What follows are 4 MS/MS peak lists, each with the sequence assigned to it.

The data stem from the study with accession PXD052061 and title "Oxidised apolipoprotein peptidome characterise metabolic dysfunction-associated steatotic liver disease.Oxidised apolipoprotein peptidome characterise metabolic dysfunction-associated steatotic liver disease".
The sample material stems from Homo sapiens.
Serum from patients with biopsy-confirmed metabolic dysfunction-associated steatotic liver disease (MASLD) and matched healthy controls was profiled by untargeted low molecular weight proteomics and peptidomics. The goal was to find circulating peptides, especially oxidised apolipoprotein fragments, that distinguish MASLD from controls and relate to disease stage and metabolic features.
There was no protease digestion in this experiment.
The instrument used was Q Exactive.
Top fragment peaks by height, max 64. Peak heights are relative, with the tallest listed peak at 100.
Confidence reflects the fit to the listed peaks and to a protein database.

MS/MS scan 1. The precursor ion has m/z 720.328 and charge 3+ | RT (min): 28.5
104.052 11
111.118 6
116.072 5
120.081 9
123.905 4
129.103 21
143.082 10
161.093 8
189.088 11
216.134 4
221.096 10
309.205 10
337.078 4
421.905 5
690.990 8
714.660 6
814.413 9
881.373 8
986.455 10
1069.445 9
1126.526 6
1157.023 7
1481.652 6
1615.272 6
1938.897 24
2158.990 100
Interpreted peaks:
y2+ +MA 221.096
y7+ 814.413
b2+ +ST 189.088
b8+ 881.373
b10+ +ST 1069.445
b17+ 1938.897
a2+ 161.093
precursor-NH3+++ 714.660
immonium M 104.052
immonium F 120.081
Potential peptides:
#1 STSYNRGDSTFESKSYKMA (strong)
Bond coverage: 5 of 18

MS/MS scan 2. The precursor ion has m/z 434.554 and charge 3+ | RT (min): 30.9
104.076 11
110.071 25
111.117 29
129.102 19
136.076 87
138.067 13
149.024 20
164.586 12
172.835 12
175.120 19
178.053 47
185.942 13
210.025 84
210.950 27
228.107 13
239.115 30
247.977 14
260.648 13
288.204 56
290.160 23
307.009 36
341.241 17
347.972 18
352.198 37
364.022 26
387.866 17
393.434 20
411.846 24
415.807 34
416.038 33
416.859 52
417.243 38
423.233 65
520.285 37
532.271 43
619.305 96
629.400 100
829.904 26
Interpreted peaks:
y1+ +R 175.120
y2+ +L 288.204
y3+ +E 417.243
y4+ +D 532.271
y5+ +S 619.305
b2+ +TH 239.115
b3+ +L 352.198
b4+ +A 423.233
b5+ +P 520.285
b5++ 260.648
immonium H 110.071
immonium Y 136.076
Potential peptides:
#1 THLAPYSDELR (strong)
Bond coverage: 9 of 10

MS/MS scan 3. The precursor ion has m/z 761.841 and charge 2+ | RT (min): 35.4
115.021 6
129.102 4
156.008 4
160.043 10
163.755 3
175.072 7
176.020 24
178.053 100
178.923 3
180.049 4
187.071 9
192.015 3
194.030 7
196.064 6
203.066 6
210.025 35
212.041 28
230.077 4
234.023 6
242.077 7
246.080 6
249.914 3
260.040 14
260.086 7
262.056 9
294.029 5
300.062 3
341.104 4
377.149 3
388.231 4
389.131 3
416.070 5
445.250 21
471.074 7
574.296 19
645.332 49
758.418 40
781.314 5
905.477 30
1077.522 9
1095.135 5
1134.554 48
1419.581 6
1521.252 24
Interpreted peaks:
y4+ 388.231
y5+ +G 445.250
y11+ 1077.522
y12+ +G 1134.554
b2+ +DS 203.066
b3+ +G 260.086
b4+ +E 389.131
b3-H2O+ 242.077
a2+ 175.072
Potential peptides:
#1 DSGEGDFLAEGGGVRG (strong)
Bond coverage: 6 of 15

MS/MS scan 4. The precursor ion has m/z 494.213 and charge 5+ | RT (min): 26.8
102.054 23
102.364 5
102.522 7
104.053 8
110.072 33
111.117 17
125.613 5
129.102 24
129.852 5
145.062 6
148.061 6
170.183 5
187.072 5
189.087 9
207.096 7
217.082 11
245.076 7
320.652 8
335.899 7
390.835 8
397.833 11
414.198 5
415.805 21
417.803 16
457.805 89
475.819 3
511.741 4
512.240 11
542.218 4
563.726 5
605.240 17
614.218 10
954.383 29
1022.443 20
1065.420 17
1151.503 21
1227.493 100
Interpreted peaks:
y2+ +ST 207.096
y9+ 954.383
y10++ +E 542.218
y11+++ +S 390.835
y12+ +G 1227.493
b2+ +ES 217.082
y10-H2O+ 1065.420
y12-H2O++ 605.240
b4-H2O+ 414.198
b9-H2O+ 1022.443
b9-H2O++ 511.741
b10-H2O+ 1151.503
a1+ 102.054
a2+ 189.087
internal-GS 145.062
internal-AD 187.072
internal-DE 245.076
immonium M 104.053
immonium H 110.072
Potential peptides:
#1 ESKSYKMADEAGSEADHEGTHST (strong)
Bond coverage: 6 of 22